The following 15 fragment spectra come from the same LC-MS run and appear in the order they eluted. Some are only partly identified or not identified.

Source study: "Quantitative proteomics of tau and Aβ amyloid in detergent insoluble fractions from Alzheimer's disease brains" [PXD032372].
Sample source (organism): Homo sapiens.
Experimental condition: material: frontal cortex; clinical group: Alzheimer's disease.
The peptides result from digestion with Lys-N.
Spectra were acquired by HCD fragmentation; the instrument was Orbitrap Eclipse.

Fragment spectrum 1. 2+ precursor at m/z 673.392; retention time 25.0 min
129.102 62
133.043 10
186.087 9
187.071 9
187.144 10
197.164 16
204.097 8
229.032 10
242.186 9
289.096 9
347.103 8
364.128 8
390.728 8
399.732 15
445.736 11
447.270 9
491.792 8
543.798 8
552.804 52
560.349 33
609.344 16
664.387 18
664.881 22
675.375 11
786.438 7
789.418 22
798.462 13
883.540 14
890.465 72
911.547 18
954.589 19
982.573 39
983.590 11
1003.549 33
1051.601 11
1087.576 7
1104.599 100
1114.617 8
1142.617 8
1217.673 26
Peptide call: KITITNDKGRLS (99%)
Modified residues: none
Monoisotopic mass: 1344.7725 Da
Explained intensity: 57%
Peaks accounted for:
242.186  b2+
445.736  y8++
543.798  y10-H2O++
552.804  y10++
560.349  y5+
609.344  y11++
664.387  prec-H2O++
664.881  prec-NH3++
675.375  y6+
786.438  b7+
789.418  y7+
890.465  y8+
1003.549  y9+
1087.576  y10-NH3+
1104.599  y10+
1217.673  y11+

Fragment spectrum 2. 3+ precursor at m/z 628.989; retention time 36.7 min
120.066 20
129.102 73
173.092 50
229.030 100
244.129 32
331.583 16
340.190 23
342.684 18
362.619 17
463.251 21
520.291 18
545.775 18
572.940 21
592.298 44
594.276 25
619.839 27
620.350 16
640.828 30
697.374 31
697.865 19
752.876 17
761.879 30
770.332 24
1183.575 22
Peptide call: KKPAEQAEETAPIEATAT (90%)
Modified residues: none
Monoisotopic mass: 1883.9476 Da
Explained intensity: 49%
Peaks accounted for:
120.066  y1+
129.102  b2++
173.092  y2-H2O+
244.129  int. ATA
592.298  b11++
640.828  b12++
697.374  b13++
752.876  b14-H2O++
761.879  b14++
1183.575  b11+

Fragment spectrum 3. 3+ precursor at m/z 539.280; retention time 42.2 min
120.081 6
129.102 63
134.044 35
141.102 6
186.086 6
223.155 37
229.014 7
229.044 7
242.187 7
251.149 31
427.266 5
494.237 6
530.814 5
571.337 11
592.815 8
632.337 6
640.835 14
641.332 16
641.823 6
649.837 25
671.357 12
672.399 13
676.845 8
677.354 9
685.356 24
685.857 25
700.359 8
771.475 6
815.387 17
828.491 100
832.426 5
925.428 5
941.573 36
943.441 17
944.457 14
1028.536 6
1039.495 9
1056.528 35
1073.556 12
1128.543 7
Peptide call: KLGGSQEDQIKNAID (99%)
Modified residues: none
Monoisotopic mass: 1614.8213 Da
Explained intensity: 40%
Peaks accounted for:
134.044  y1+
141.102  b3-H2O++
242.187  b2+
427.266  int. IKNA
592.815  b11++
640.835  b12-H2O++
641.332  b12-H2O++ M+1
649.837  b12++
676.845  b13-NH3++
685.356  b13++
685.857  b13++ M+1
700.359  b7+
815.387  b8+
925.428  b9-H2O+
943.441  b9+
1028.536  a10+
1039.495  b10-NH3+
1056.528  b10+

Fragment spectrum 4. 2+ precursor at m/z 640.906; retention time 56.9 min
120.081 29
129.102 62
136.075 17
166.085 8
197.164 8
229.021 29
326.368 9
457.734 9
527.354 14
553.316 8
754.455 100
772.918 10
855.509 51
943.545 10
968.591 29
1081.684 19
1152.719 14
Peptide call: KALLTPVAIAAGR (90%)
Modified residues: none
Monoisotopic mass: 1279.7976 Da
Explained intensity: 53%
Peaks accounted for:
527.354  b5+
754.455  y8+
855.509  y9+
968.591  y10+
1081.684  y11+
1152.719  y12+

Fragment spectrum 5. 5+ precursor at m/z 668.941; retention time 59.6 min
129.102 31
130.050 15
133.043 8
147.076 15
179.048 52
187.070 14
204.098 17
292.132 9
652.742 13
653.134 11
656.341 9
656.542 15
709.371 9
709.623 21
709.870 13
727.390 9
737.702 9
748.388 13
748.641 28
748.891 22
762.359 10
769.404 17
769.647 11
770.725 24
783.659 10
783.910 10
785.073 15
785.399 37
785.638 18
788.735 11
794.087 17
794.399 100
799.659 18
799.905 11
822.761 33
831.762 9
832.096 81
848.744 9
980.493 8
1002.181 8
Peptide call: KAGFAGDDAPRAVFPSIVGRPRHQGVM[Oxidation]VGM[Oxidation]GQ (60%)
Peaks accounted for:
130.050  y1-NH3+
147.076  y1+
187.070  y2-NH3+
204.098  y2+
785.399  b16-H2O++
794.399  b16++

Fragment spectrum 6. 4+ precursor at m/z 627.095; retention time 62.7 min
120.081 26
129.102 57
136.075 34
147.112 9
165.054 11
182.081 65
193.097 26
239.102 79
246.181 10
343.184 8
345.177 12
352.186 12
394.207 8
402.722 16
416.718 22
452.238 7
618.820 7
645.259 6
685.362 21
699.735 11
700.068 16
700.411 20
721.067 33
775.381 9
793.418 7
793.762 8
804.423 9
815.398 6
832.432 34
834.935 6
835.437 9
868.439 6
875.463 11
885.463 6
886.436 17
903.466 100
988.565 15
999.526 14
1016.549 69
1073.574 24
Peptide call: KTDPRSM[Oxidation]NSRVFIGNLNTLVVK (60%)
Peaks accounted for:
120.081  F immonium
129.102  y1-H2O+
147.112  y1+
246.181  y2+
343.184  b6++
345.177  b3+
685.362  b6+
721.067  y19+++
Probable co-eluting peptide: KLSQNNFALGY, 2+, precursor 627.83. Ions: y1+ 182.081, y2+ 239.102, y3+ 352.186, b7+ 832.432, b8+ 903.466, b9+ 1016.549, b10+ 1073.574

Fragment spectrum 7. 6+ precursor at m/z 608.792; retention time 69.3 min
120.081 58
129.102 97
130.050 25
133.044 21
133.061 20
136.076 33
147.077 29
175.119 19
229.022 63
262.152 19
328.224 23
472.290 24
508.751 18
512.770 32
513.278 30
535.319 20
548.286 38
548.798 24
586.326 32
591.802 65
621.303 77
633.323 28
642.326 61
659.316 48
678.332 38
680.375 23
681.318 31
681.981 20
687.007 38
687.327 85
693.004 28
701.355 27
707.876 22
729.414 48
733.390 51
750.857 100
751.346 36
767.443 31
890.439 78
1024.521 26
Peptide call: KGLTEGLHGFHVHEFGDNTAGC[Carbamidomethyl]TSAGPHFNPLSR (90%)
Modified residues: carbamidomethylation on C22
Monoisotopic mass: 3646.7124 Da
Explained intensity: 46%
Peaks accounted for:
120.081  F immonium
133.044  C(cam) immonium
175.119  y1+
262.152  y2+
472.290  y4+
512.770  y9++
548.286  y10++
586.326  b6+
591.802  y11++
621.303  b17+++
633.323  y12-H2O++
642.326  y12++
659.316  b18+++
693.004  b19+++
733.390  y6+
750.857  y14++
1024.521  y9+

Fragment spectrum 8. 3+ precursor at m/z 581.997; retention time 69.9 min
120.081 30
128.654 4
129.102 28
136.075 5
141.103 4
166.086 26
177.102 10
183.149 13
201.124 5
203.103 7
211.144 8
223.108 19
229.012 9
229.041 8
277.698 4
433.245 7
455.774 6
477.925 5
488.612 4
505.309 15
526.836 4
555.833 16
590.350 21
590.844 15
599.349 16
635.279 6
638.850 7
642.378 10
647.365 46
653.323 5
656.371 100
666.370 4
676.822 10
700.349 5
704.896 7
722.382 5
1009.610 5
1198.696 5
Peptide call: KALVERGGVVTSNPLGF (99%)
Modified residues: none
Monoisotopic mass: 1742.9679 Da
Explained intensity: 69%
Peaks accounted for:
120.081  F immonium
166.086  y1+
183.149  int. PL-CO
201.124  int. VT
211.144  int. PL
223.108  y2+
433.245  y4+
455.774  b9++
477.925  y14+++
505.309  b10++
555.833  b11++
590.350  b12-H2O++
599.349  b12++
647.365  b13-H2O++
656.371  b13++
704.896  b14++
1009.610  b10+

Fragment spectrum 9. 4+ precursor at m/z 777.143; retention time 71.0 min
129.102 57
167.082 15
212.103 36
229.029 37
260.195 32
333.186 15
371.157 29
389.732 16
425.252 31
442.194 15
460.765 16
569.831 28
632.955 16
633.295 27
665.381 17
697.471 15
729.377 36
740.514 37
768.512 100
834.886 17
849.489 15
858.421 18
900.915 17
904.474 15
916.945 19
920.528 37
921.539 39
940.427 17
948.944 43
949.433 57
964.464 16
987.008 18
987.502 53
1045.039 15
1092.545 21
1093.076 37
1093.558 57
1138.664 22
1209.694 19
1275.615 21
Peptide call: KRVIISAPSADAPMFVM[Oxidation]GVNHEKYDNSL (55%)
Peaks accounted for:
371.157  int. PSAD
442.194  int. PSADA
569.831  b11++
632.955  y16+++
633.295  y16+++ M+1
697.471  b6+
740.514  a7+
768.512  b7+
834.886  y14++
940.427  y16-NH3++
948.944  y16++
1138.664  b11+
1209.694  b12+
1275.615  y11+

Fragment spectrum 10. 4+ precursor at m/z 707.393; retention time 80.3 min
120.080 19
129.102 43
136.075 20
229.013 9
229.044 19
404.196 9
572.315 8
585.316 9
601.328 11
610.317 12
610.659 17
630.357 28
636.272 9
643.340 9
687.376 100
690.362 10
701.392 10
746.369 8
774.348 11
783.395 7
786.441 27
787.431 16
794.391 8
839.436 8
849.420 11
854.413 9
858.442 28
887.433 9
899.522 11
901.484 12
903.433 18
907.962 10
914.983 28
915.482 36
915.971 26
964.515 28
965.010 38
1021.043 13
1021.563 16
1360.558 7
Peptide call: KVLEDSDLKKSDIDEIVLVGGSTRIP (90%)
Modified residues: none
Monoisotopic mass: 2825.5386 Da
Explained intensity: 52%
Peaks accounted for:
585.316  b5+
610.317  b16+++
630.357  y6+
643.340  b17+++
687.376  y7+
786.441  y8+
849.420  b15-H2O++
858.442  b15++
899.522  y9+
914.983  b16++
915.482  b16++ M+1
964.515  b17++
965.010  b17++ M+1
1021.043  b18++

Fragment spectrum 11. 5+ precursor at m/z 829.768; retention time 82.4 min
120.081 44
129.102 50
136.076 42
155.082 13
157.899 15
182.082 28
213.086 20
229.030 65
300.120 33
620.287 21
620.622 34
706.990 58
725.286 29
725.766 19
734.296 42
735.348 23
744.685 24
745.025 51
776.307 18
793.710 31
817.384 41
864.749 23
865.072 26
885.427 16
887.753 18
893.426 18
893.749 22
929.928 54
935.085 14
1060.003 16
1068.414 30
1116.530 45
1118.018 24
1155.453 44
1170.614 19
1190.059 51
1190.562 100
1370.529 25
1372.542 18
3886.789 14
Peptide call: KEAEEEFWYRQHPQPYIFPDSPGGTSYERYDC[Carbamidomethyl]Y (90%)
Modified residues: carbamidomethylation on C32
Monoisotopic mass: 4143.8010 Da
Explained intensity: 71%
Peaks accounted for:
120.081  F immonium
136.076  Y immonium
155.082  int. PG
182.082  y1+
213.086  int. PD
300.120  int. PDS
620.287  b14+++
620.622  b14+++ M+1
706.990  b16+++
725.286  y12-H2O++
734.296  y12++
744.685  b17+++
745.025  b17+++ M+1
776.307  y5+
793.710  b18+++
817.384  b12++
893.426  b21+++
929.928  b14++
1060.003  b16++
1068.414  y7+
1116.530  b17++
1155.453  y8+
1190.059  b18++
1190.562  b18++ M+1
1370.529  y11+

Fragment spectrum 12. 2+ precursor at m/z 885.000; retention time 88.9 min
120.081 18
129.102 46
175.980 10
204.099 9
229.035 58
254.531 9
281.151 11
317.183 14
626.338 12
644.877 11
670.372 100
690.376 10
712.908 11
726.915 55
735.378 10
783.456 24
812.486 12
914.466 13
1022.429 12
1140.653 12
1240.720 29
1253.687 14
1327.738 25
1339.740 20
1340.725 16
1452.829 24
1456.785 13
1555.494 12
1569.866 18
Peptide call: KALESPERPFLAILGGA (90%)
Modified residues: none
Monoisotopic mass: 1767.9883 Da
Explained intensity: 58%
Peaks accounted for:
120.081  F immonium
204.099  y3+
317.183  y4+
626.338  b11-NH3++
670.372  b12++
726.915  b13++
783.456  b14++
1240.720  y12+
1327.738  y13+
1339.740  b12+
1452.829  b13+
1456.785  y14+
1569.866  y15+

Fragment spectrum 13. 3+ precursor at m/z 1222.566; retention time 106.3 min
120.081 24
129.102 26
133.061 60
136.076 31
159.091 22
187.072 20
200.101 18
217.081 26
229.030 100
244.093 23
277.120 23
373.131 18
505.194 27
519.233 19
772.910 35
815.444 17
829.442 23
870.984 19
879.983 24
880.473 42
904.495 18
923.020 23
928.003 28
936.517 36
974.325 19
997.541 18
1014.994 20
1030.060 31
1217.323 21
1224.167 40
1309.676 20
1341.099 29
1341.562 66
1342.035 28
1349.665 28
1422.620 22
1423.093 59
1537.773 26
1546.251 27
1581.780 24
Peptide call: KDSTLIM[Oxidation]QLLRDNLTLWTSENQGDEGDAGEGEN (60%)
Peaks accounted for:
133.061  y1+
159.091  W immonium
244.093  y2-H2O+
505.194  y5+
772.910  b13++
829.442  b14++
870.984  b15-H2O++
879.983  b15++
928.003  b16-NH3++
936.517  b16++
974.325  y10-H2O+
1422.620  y26-NH3++

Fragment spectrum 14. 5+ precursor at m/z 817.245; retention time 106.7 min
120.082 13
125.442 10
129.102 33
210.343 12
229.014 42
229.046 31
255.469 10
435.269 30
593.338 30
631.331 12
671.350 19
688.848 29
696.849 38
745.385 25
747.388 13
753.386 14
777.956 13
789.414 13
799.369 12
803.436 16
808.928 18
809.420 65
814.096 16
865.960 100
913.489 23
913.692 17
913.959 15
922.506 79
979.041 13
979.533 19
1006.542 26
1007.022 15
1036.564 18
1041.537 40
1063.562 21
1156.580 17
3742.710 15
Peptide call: KTIDDLKNQILNLTTDNANILLQIDNARLAADDFRL (90%)
Modified residues: none
Monoisotopic mass: 4081.1808 Da
Explained intensity: 49%
Peaks accounted for:
120.082  F immonium
435.269  y3+
631.331  y11++
671.350  b18+++
688.848  y12++
745.385  y13++
809.420  y14++
865.960  y15++
913.489  y16-H2O++
922.506  y16++
979.041  y17++
1006.542  b18++
1063.562  b19++

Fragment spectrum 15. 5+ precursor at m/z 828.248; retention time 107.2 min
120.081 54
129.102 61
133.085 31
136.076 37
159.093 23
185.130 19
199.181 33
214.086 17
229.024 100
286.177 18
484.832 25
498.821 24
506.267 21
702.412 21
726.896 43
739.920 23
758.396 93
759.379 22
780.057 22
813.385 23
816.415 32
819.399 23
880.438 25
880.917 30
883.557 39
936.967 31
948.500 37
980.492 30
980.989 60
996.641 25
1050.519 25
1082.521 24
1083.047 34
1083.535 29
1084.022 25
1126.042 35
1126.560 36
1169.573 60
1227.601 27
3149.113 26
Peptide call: KSVKDLVILLYETALLSSGFSLEDPQTHANRIYRM[Oxidation]I (90%)
Modified residues: oxidation on M35
Monoisotopic mass: 4136.1980 Da
Explained intensity: 42%
Peaks accounted for:
120.081  F immonium
136.076  Y immonium
286.177  int. TAL
498.821  b9++
758.396  y12++
780.057  y20+++
880.438  y14++
883.557  b8+
936.967  y15++
980.492  y16++
980.989  y16++ M+1
996.641  b9+
1082.521  y18++
1126.042  y19++
1169.573  y20++